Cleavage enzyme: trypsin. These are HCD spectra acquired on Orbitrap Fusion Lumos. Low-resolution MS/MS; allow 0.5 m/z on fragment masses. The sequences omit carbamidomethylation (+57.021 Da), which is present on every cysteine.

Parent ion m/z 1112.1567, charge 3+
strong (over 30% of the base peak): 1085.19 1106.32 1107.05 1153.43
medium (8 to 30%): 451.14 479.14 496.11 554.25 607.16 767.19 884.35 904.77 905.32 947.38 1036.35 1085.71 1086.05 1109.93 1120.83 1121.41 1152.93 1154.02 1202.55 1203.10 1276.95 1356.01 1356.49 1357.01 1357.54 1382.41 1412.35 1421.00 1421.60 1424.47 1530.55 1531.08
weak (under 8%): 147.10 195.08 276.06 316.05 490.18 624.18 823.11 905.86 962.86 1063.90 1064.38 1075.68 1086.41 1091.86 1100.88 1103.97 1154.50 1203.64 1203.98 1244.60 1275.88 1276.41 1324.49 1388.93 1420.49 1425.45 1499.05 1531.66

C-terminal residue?
That is lysine (K).

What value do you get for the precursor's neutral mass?
Evaluating 3 × (m/z − 1.00728) gives 3333.448 Da.

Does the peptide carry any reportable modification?
Yes, the peptide is modified: oxidation on M2 and oxidation on M26.

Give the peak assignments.
147.10 y1
276.06 b2
316.05 b3-NH3
479.14 b4-NH3
496.11 b4
554.25 y4
607.16 b5-NH3
624.18 b5
767.19 b6-NH3
884.35 y7
905.32 y15 2+
1036.35 y17 2+
1106.32 precursor-H2O 3+
1109.93 y18 2+
1153.43 y19 2+
1202.55 y20 2+
1276.41 y21 2+
1356.49 y22 2+
1420.49 y23 2+
1424.47 y12
1425.45 y12 isotope
1530.55 y25 2+

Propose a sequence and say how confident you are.
#1 QM(+15.99)GYQCFVSFFDLRDPSQIDSNEPYM(+15.99)K (99%)

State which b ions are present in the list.
b2, b4 and b5.